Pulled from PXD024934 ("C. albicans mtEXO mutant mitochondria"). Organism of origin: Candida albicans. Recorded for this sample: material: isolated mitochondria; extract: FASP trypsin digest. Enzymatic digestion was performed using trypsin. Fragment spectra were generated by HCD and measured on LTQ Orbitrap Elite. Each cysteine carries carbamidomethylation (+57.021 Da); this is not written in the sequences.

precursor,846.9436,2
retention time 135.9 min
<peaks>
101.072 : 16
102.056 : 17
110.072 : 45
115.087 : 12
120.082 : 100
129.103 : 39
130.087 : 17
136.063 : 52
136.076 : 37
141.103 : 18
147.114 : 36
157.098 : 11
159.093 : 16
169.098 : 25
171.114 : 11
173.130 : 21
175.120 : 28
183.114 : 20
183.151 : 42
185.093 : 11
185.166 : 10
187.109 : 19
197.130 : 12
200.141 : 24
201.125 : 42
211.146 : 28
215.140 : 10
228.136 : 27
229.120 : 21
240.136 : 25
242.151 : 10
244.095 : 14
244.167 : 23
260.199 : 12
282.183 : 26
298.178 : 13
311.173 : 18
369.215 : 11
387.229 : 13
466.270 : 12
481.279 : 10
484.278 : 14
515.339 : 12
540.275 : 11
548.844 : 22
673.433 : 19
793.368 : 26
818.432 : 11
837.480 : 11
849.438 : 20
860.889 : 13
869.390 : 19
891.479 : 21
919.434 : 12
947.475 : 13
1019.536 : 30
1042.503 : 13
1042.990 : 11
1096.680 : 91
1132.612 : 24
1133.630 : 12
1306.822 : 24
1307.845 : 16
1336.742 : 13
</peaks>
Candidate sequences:
#1 LNEGFIQFNDLLNR (prob. 90%)
PTMs: none
Calculated monoisotopic mass: 1691.8631 Da
Error: +5.6 ppm
Intensity explained: 21%
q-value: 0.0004
Order not shown by the fragments: L1-N2, E3-F5, F8-D10, L11-N13
Peak identities:
y1: 175.120
y4: 515.339
y7: 891.479
y8: 1019.536
y9: 1132.612
b2: 228.136
a2: 200.141
imm Q: 101.072
imm E: 102.056
imm F: 120.082
Further peaks fit a co-eluting peptide: LSVSPIPAAALGGSLVLK/2 at m/z 847.02, with y1 147.114, b2 201.125, y2 260.199, b4 387.229, b5 484.278, y7 673.433, y12 1096.680, y14 1306.822